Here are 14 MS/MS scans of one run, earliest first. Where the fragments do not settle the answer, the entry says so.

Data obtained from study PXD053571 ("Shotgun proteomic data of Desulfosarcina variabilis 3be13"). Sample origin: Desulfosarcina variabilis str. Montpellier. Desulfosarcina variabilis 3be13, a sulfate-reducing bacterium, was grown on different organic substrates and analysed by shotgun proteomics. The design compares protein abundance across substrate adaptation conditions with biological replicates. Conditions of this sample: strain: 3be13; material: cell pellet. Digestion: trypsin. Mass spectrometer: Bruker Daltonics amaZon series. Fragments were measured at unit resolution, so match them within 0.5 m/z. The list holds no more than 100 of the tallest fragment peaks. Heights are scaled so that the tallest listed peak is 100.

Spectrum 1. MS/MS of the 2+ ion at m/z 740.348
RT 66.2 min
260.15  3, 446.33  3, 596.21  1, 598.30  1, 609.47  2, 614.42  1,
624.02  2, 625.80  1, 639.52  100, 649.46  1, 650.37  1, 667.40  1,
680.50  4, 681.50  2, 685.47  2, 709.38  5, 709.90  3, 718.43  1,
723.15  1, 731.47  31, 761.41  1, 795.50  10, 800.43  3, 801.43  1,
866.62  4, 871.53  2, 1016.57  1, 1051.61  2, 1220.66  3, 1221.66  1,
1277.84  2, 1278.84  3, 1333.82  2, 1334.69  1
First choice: TTPEGQAN(deam)AYADLK (almost certain, 99%)
Order taken from the database: P3-Q6, A11-D12, L13-K14
Peak assignments:
| m/z | ion |
|---|---|
| 639.52 | y_12^2 |
| 731.47 | precursor-18^2 |
| 795.50 | y_7 |
| 680.50 | y_6 |
| 866.62 | y_8 |
| 800.43 | b_8 |
| 1220.66 | b_12 |
| 446.33 | y_4 |
| 260.15 | y_2 |
| 609.47 | y_5 |
| 685.47 | b_7 |
| 871.53 | b_9 |
| 681.50 | y_6+i |
| 667.40 | b_7-18 |
| 801.43 | b_8+i |
| 614.42 | b_6 |
| 1221.66 | b_12+i |
| 1016.57 | b_10-18 |

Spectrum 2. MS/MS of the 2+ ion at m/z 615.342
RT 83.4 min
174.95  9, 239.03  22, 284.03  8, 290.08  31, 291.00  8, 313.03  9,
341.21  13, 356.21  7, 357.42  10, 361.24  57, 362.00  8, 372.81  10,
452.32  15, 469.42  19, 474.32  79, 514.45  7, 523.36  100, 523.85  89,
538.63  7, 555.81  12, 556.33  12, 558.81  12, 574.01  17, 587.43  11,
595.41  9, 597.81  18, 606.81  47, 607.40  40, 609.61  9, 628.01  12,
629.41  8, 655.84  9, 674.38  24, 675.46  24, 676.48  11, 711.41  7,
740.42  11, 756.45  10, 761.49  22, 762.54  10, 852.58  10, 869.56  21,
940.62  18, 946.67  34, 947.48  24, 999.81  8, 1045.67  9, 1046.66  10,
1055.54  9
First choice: IAVGQSSIIADR (almost certain, 99%)
Order taken from the database: none
Peak assignments:
| m/z | ion |
|---|---|
| 523.36 | y_10^2 |
| 474.32 | y_4 |
| 361.24 | y_3 |
| 606.81 | precursor-18^2 |
| 946.67 | y_9 |
| 290.08 | y_2 |
| 947.48 | y_9+i |
| 674.38 | y_6 |
| 761.49 | y_7 |
| 869.56 | b_9 |
| 469.42 | b_5 |
| 940.62 | b_10 |
| 452.32 | b_5-17 |
| 341.21 | b_4 |
| 558.81 | y_11^2 |
| 556.33 | b_6 |
| 587.43 | y_5 |
| 762.54 | y_7+i |
| 852.58 | b_9-17 |
| 756.45 | b_8 |
| 1045.67 | y_10 |
| 1055.54 | b_11 |
| 514.45 | y_10-18^2 |

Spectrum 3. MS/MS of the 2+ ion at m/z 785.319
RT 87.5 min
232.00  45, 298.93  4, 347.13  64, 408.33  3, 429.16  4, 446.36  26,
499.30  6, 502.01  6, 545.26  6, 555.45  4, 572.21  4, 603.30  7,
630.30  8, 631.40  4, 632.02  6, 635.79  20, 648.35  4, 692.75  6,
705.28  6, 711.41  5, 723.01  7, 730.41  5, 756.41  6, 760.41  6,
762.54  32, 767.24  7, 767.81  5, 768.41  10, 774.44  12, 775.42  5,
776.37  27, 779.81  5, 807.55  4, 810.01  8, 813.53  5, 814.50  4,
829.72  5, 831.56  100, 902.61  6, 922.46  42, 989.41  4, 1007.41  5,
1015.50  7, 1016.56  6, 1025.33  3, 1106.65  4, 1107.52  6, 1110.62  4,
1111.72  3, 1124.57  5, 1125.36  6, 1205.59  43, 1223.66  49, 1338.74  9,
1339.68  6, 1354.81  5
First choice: EGIC(cam)GMC(cam)GC(cam)VVN(deam)GR (almost certain, 98%)
Order taken from the database: E1-I3, G5-M6, G13-R14
Peak assignments:
| m/z | ion |
|---|---|
| 347.13 | y_3 |
| 1223.66 | b_11 |
| 232.00 | y_2 |
| 1205.59 | b_11-18 |
| 922.46 | y_8 |
| 762.54 | y_7 |
| 776.37 | precursor-18^2 |
| 446.36 | y_4 |
| 635.79 | y_11^2 |
| 1338.74 | b_12 |
| 630.30 | b_6-18 |
| 499.30 | b_5-18 |
| 1339.68 | b_12+i |
| 705.28 | y_6 |
| 545.26 | y_5 |
| 1007.41 | b_9-18 |
| 1124.57 | b_10 |
| 648.35 | b_6 |
| 1110.62 | y_10 |
| 1111.72 | y_10+i |
| 1025.33 | b_9 |

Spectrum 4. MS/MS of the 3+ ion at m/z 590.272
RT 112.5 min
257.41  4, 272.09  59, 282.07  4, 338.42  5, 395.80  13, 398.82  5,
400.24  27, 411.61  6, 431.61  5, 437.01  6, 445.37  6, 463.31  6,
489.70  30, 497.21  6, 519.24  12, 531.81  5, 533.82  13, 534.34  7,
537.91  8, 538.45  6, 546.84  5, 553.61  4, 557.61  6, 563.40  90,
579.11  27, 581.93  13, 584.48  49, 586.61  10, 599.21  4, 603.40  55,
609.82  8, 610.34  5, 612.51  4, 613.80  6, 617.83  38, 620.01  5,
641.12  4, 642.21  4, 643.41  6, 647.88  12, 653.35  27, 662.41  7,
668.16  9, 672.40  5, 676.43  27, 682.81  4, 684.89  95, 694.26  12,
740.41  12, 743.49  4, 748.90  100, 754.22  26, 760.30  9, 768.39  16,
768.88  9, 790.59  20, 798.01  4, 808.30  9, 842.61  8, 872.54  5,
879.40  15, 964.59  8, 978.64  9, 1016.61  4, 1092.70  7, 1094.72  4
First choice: TMMVAC(cam)GGAVNIYQPR at M+1 (highly likely, 90%)
Order taken from the database: T1-M2, M3-V4, P15-R16
Peak assignments:
| m/z | ion |
|---|---|
| 748.90 | b_14^2 |
| 684.89 | b_13^2 |
| 563.40 | y_4 |
| 272.09 | y_2 |
| 603.40 | b_12^2 |
| 617.83 | y_11^2 |
| 489.70 | b_10^2 |
| 676.43 | y_5 |
| 653.35 | y_12^2 |
| 400.24 | y_3 |
| 790.59 | y_6 |
| 768.39 | y_14^2 |
| 879.40 | b_9 |
| 395.80 | b_8-18^2 or y_6^2 |
| 694.26 | b_6 |
| 808.30 | b_8 |
| 978.64 | b_10 |
| 537.91 | y_10^2 or b_11-18^2 |
| 534.34 | b_5 |
| 463.31 | b_4 |
| 546.84 | b_11^2 |
| 872.54 | y_7-17 |

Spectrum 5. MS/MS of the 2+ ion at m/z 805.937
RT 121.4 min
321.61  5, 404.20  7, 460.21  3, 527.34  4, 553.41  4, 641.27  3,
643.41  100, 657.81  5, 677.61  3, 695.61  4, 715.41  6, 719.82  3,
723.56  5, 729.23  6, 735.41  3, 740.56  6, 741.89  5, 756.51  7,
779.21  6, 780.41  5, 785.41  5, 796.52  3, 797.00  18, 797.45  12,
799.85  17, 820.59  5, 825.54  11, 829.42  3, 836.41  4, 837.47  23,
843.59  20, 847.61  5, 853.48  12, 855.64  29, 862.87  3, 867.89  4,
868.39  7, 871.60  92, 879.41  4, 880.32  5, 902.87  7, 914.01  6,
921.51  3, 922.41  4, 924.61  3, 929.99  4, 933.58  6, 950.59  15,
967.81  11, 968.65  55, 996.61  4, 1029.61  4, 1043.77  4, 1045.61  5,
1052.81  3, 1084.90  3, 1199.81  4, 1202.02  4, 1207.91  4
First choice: AGIGLDNVDIPAATQR (almost certain, 99%)
Order taken from the database: A1-L5, N7-V8, P11-A13, T14-R16
Peak assignments:
| m/z | ion |
|---|---|
| 643.41 | y_6 |
| 871.60 | y_8 |
| 968.65 | b_10 |
| 855.64 | b_9 |
| 837.47 | b_9-18 |
| 797.00 | precursor-18^2 |
| 950.59 | b_10-18 |
| 853.48 | y_8-18 |
| 404.20 | y_3 |
| 756.51 | y_7 |
| 740.56 | b_8 |
| 723.56 | b_8-17 |
| 1199.81 | y_11 |
| 527.34 | b_6 |

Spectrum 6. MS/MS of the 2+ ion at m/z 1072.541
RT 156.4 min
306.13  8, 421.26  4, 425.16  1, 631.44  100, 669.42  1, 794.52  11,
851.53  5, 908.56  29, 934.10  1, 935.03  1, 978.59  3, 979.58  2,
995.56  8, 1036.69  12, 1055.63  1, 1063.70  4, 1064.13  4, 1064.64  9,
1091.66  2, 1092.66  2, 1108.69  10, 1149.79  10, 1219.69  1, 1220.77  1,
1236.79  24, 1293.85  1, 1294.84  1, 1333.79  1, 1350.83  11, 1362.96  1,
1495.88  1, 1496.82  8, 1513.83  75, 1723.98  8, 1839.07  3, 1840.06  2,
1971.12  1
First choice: unidentified

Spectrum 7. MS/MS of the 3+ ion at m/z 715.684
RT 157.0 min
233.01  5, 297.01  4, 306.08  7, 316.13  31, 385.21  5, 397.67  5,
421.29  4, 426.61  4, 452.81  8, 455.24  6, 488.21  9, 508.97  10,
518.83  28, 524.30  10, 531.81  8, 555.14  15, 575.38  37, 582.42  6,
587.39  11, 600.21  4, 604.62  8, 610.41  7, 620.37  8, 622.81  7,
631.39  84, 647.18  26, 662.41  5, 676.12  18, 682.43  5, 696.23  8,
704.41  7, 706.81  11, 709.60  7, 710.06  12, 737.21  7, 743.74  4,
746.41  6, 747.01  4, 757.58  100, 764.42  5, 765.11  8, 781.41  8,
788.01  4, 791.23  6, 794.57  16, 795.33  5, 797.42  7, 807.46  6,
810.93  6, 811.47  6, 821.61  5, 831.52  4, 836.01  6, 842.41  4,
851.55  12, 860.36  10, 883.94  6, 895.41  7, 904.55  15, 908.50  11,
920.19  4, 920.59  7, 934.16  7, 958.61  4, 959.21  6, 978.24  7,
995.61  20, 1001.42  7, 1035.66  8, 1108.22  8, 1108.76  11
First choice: NYFVEQN(deam)VIQGGYPLDMR at M+1 (highly likely, 85%)
Order taken from the database: N1-Y2, N7-V8, P14-L15, M17-R18
Peak assignments:
| m/z | ion |
|---|---|
| 757.58 | b_13^2 |
| 631.39 | y_5 |
| 575.38 | y_10^2 |
| 316.13 | y_5^2 |
| 518.83 | y_9^2 |
| 647.18 | b_11^2 |
| 995.61 | b_8 |
| 676.12 | b_12^2 |
| 794.57 | y_6 |
| 555.14 | b_9^2 |
| 851.55 | y_7 |
| 908.50 | y_8 |
| 1108.76 | b_9 |
| 860.36 | y_15^2 |
| 524.30 | b_4 |
| 781.41 | b_6 |
| 934.16 | y_16^2 |
| 306.08 | y_2 |
| 746.41 | y_13^2 |
| 810.93 | y_14^2 |
| 764.42 | b_6-17 |
| 682.43 | y_12^2 |
| 920.19 | b_16^2 |
| 421.29 | y_3 |

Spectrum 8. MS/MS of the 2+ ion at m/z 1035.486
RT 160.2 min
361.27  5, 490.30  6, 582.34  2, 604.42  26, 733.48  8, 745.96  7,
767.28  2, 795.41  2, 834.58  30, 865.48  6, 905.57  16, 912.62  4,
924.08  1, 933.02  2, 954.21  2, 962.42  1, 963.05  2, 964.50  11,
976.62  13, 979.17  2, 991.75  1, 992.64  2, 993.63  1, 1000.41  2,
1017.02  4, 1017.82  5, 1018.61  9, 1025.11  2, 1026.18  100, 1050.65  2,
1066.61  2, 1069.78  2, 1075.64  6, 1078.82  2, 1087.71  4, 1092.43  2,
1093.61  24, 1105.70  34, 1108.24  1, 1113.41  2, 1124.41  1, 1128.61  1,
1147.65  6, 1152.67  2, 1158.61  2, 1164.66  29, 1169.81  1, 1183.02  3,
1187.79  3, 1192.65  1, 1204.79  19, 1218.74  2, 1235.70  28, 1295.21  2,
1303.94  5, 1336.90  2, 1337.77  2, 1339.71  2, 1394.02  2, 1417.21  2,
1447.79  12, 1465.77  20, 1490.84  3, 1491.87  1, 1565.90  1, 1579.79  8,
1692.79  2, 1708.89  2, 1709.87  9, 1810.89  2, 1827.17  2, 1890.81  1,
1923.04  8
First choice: DMADADFVVEAATENETLK at M+1 (almost certain, 99%)
Order taken from the database: D1-F7, T17-L18
Peak assignments:
| m/z | ion |
|---|---|
| 1026.18 | precursor-18^2 |
| 1105.70 | y_10 |
| 834.58 | y_7 |
| 1164.66 | b_11 |
| 1235.70 | b_12 |
| 604.42 | y_5 |
| 1093.61 | b_10 |
| 1465.77 | b_14 |
| 1204.79 | y_11 |
| 905.57 | y_8 |
| 976.62 | y_9 |
| 1447.79 | b_14-18 |
| 964.50 | b_9 |
| 1923.04 | b_18 |
| 733.48 | y_6 |
| 1579.79 | b_15 |
| 865.48 | b_8 |
| 1075.64 | b_10-18 |
| 1147.65 | b_11-17 |
| 490.30 | y_4 |
| 361.27 | y_3 |
| 1303.94 | y_12 |
| 1087.71 | y_10-18 |
| 1187.79 | y_11-17 |

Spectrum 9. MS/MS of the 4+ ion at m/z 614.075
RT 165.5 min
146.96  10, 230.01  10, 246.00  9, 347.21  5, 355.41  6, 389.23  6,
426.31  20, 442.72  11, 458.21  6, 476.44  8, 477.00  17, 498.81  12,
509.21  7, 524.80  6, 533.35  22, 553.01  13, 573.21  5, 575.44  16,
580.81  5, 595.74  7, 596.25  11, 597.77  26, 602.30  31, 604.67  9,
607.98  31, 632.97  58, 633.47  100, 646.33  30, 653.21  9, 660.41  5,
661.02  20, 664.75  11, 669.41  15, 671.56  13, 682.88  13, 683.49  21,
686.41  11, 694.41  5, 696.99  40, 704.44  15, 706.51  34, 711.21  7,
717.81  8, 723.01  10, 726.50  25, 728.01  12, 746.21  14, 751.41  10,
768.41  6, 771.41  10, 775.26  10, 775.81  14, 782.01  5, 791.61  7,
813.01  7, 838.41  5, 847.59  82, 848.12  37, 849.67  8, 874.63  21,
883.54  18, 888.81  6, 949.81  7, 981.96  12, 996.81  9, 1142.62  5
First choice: TFYSPTLLAAQVGSDIAAADLEAK at M+1 (highly likely, 85%)
Order taken from the database: T1-P5, T6-A10, Q11-V12, G13-A18, D20-L21, E22-A23
Peak assignments:
| m/z | ion |
|---|---|
| 646.33 | y_6 |
| 883.54 | y_9-18 |
| 575.44 | y_5 |
| 669.41 | a_6 |
| 596.25 | b_5 |
| 146.96 | y_1 |
| 771.41 | y_8-17 |
| 813.01 | y_17-18^2 |
| 580.81 | y_12^2 |
| 1142.62 | y_12-18 |
| 347.21 | y_3 |
| 694.41 | y_14^2 |

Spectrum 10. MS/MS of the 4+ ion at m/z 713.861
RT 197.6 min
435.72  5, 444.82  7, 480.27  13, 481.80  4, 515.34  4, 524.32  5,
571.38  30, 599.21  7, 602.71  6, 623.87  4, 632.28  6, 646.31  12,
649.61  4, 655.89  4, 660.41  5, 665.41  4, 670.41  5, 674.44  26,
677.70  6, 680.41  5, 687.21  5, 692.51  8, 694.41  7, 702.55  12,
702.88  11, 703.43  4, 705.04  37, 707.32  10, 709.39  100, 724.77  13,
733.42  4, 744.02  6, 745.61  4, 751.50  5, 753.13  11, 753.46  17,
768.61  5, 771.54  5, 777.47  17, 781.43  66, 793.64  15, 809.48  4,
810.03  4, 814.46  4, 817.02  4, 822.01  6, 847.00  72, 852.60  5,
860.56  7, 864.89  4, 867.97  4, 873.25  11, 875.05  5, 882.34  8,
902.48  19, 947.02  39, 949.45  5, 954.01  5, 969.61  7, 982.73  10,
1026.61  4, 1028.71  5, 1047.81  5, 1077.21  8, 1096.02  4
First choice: FALQN(deam)AGSVASLMLTTEAMIAEKPDDK (more likely than not, 65%); or FALQ(deam)NAGSVASLMLTTEAMIAEKPDDK (less likely, 15%); or FALQNAGSVASLMLTTEAMIAEKPDDK at M+1 (less likely, 10%)
A deamidated peptide is hard to tell from a heavier isotope of the unmodified one.
Peak assignments, assuming the first:
| m/z | ion |
|---|---|
| 709.39 | precursor-18^4 |
| 847.00 | y_15^2 |
| 781.43 | y_14^2 |
| 947.02 | y_17^2 |
| 674.44 | y_12^2 |
| 902.48 | y_26^3 |
| 753.46 | b_15^2 |
| 724.77 | y_13^2 |
| 646.31 | b_6 or b_13^2 |
| 702.88 | b_14^2 |
| 982.73 | y_18^2 |

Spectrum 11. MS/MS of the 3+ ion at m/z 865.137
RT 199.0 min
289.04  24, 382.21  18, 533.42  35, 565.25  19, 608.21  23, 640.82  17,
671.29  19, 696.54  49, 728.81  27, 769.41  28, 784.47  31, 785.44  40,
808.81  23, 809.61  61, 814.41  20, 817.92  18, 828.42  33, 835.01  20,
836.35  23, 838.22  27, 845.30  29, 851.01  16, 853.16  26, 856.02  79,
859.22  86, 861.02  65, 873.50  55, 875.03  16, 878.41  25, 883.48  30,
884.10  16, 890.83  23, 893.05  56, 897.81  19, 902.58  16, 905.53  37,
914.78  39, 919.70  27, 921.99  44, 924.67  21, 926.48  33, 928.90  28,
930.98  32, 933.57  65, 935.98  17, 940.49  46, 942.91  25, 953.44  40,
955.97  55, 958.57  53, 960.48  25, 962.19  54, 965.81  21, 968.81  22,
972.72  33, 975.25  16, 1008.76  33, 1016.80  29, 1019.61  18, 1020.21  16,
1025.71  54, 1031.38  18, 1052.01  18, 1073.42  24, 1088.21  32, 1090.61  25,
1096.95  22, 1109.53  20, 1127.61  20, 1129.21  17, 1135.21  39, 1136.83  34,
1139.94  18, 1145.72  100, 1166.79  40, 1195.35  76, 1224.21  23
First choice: IPLTMADTDPDKGTITIIYMVVGK at M+1 (almost certain, 99%)
Order taken from the database: I1-L3, T4-D7, T8-D9, P10-T14, M20-V21, G23-K24
Peak assignments:
| m/z | ion |
|---|---|
| 1145.72 | b_21^2 |
| 859.22 | precursor-18^3 |
| 1195.35 | b_22^2 |
| 809.61 | y_7 |
| 958.57 | b_9 |
| 696.54 | y_6 |
| 785.44 | b_15^2 |
| 1135.21 | y_21^2 |
| 533.42 | y_5 |
| 1136.83 | y_10 |
| 926.48 | y_17^2 |
| 836.35 | b_16^2 |

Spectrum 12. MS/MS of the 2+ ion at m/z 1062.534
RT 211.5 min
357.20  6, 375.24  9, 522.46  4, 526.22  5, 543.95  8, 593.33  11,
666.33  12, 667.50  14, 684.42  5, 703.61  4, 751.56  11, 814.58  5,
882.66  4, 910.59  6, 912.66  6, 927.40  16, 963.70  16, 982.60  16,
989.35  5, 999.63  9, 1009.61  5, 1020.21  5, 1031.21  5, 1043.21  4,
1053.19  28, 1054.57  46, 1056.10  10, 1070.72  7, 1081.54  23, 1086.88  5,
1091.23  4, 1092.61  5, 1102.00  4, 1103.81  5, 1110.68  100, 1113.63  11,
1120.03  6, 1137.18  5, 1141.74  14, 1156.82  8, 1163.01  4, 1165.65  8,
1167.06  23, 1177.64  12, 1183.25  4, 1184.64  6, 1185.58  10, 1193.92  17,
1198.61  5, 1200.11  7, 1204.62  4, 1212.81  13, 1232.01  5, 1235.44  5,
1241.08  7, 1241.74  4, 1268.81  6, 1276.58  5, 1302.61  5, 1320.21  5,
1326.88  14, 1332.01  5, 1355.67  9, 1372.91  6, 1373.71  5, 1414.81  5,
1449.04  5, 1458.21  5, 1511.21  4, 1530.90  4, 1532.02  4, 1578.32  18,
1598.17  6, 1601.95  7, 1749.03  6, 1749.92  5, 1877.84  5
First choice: EVDVLIVGGGMAAC(cam)GTAFEVK at M+1 (almost certain, 99%)
Order taken from the database: E1-V7, G15-T16, E19-K21
Peak assignments:
| m/z | ion |
|---|---|
| 1053.19 | precursor-18^2 |
| 982.60 | y_9 |
| 1141.74 | b_12 |
| 1212.81 | b_13 |
| 751.56 | y_7 |
| 1113.63 | a_12 |
| 593.33 | y_5 |
| 375.24 | y_3 |
| 1355.67 | y_14 |
| 1070.72 | b_11 |
| 1601.95 | b_17 |
| 1372.91 | b_14 |
| 357.20 | y_3-18 |
| 1184.64 | y_11 |
| 1749.03 | b_18 |
| 1749.92 | b_18+i |
| 1373.71 | b_14+i |
| 1532.02 | b_16+i |
| 1530.90 | b_16 |
| 882.66 | b_9 |
| 522.46 | y_4 |
| 1241.74 | y_12 |

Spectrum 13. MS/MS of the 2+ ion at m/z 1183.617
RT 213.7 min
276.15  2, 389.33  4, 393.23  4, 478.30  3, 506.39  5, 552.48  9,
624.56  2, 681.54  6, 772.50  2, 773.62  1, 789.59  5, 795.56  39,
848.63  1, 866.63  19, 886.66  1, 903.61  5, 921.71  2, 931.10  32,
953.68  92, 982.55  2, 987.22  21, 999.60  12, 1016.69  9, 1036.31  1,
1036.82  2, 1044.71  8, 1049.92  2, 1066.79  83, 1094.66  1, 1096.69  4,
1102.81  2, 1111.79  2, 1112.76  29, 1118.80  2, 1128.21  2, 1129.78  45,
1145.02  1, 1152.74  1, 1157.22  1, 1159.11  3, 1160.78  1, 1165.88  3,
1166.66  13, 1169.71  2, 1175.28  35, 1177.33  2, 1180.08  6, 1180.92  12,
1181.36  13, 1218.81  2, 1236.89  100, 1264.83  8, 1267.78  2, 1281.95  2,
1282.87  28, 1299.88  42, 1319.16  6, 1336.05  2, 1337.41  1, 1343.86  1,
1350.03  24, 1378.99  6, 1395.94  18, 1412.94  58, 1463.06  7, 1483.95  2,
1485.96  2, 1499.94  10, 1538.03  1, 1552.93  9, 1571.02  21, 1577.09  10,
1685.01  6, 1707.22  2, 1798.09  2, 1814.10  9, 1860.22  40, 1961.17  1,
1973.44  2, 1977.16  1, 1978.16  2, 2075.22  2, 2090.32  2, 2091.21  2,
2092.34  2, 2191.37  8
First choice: FMNLPGENLIGILSANEYLTR at M+1 (almost certain, 99%)
Order taken from the database: F1-N3, P5-E7, G11-I12, L19-T20
Peak assignments:
| m/z | ion |
|---|---|
| 1236.89 | y_11 |
| 953.68 | y_8 |
| 1066.79 | y_9 |
| 1412.94 | b_13 |
| 1129.78 | b_10 |
| 1299.88 | b_12 |
| 1860.22 | y_17 |
| 795.56 | y_6 |
| 1112.76 | b_10-17 |
| 1282.87 | b_12-17 |
| 1350.03 | y_12 |
| 1571.02 | b_15 |
| 987.22 | y_18^2 |
| 866.63 | y_7 |
| 1395.94 | b_13-17 |
| 999.60 | b_9-17 |
| 1499.94 | b_14 |
| 1577.09 | y_14 |
| 1552.93 | b_15-18 |
| 1016.69 | b_9 |
| 1814.10 | b_17 |
| 552.48 | y_4 |
| 2191.37 | b_20 |
| 1463.06 | y_13 |
| 1685.01 | b_16 |
| 681.54 | y_5 |
| 789.59 | b_7 |
| 506.39 | b_4 |
| 903.61 | b_8 |
| 393.23 | b_3 |
| 389.33 | y_3 |
| 478.30 | a_4 |
| 1281.95 | b_12-18 |
| 1218.81 | y_11-18 |
| 1973.44 | y_18 |
| 772.50 | b_7-17 |
| 1111.79 | b_10-18 |
| 1978.16 | b_18+i |
| 1977.16 | b_18 |

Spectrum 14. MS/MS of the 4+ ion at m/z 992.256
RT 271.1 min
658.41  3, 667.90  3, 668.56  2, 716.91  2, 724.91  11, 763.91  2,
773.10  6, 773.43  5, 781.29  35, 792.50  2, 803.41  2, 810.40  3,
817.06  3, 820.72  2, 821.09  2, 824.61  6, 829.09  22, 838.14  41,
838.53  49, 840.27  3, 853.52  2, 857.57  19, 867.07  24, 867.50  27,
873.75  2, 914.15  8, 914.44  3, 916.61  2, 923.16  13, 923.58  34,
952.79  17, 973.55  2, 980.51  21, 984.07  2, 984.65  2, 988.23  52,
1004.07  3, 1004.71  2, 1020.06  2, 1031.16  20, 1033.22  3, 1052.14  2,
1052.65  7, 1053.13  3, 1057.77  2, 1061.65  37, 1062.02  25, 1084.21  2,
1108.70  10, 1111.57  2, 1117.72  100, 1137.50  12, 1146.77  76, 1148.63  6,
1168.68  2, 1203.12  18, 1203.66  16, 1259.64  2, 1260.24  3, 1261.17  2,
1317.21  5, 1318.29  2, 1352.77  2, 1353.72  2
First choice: LGMNHPMGPLTLADLIGLDTC(cam)LAIMETLYEGFKDSK at M+1 (more likely than not, 75%); or LGMN(deam)HPMGPLTLADLIGLDTC(cam)LAIMETLYEGFKDSK (less likely, 15%)
A deamidated peptide is hard to tell from a heavier isotope of the unmodified one.
Peak assignments, assuming the first:
| m/z | ion |
|---|---|
| 1117.72 | y_19^2 |
| 838.14 | b_16^2 or b_8 |
| 781.29 | b_7 |
| 980.51 | b_19^2 |
| 1031.16 | b_20^2 |
| 952.79 | y_16^2 |
| 923.16 | b_18^2 |
| 724.91 | b_14^2 |
| 1108.70 | y_19-18^2 |
| 914.15 | b_18-18^2 |
| 810.40 | y_7 |
| 973.55 | y_8 |